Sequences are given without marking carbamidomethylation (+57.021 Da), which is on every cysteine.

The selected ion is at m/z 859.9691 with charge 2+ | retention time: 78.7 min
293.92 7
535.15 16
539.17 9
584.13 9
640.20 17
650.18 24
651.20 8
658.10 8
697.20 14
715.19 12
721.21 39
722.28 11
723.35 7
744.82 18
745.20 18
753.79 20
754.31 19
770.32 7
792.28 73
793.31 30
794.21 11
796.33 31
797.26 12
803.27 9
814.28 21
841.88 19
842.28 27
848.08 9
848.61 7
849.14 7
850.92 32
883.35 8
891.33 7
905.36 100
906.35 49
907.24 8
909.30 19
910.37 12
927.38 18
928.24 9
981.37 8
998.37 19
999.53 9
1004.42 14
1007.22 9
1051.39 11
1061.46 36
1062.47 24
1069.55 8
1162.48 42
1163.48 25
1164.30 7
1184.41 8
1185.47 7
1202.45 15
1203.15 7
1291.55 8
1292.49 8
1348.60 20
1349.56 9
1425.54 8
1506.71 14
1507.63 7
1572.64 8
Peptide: LVGTGETGVIAADQIFK - 99%
Elemental formula: C77H127N19O25 | Monoisotopic mass: 1717.9251 Da | Precursor mass error: -0.8 ppm | Share of listed intensity explained: 82% | Backbone bonds with an ion: 14 of 16 | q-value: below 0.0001 | Residues whose order the peaks leave open: G3-T4, Q14-I15
Fragment matches: 293.92 = y2, 535.15 = y4, 539.17 = b6-H2O, 640.20 = b7-H2O, 650.18 = y5, 651.20 = y5 13C, 658.10 = b7, 697.20 = b8-H2O, 715.19 = b8, 721.21 = y6, 722.28 = y6 13C, 744.82 = y15-H2O++, 753.79 = y15++, 792.28 = y7, 793.31 = y7 13C, 796.33 = b9-H2O, 797.26 = b9-H2O 13C, 803.27 = y16++, 814.28 = b9, 850.92 = parent-H2O++, 905.36 = y8, 906.35 = y8 13C, 909.30 = b10-H2O, 910.37 = b10-H2O 13C, 927.38 = b10, 928.24 = b10 13C, 981.37 = b11-NH3, 998.37 = b11, 999.53 = b11 13C, 1004.42 = y9, 1051.39 = b12-H2O, 1061.46 = y10, 1062.47 = y10 13C, 1069.55 = b12, 1162.48 = y11, 1163.48 = y11 13C, 1184.41 = b13, 1185.47 = b13 13C, 1291.55 = y12, 1292.49 = y12 13C, 1348.60 = y13, 1349.56 = y13 13C, 1425.54 = b15, 1506.71 = y15, 1507.63 = y15 13C, 1572.64 = b16

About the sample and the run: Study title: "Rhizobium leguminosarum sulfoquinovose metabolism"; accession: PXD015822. The specimen is from Rhizobium cf. leguminosarum. Recorded for this sample: material: whole cell lysate; treatment: sulfoquinovose. The protease used was trypsin. For these measurements the instrument was LTQ Orbitrap Elite and fragmentation was done by CID. Low-resolution MS/MS; allow 0.5 m/z on fragment masses.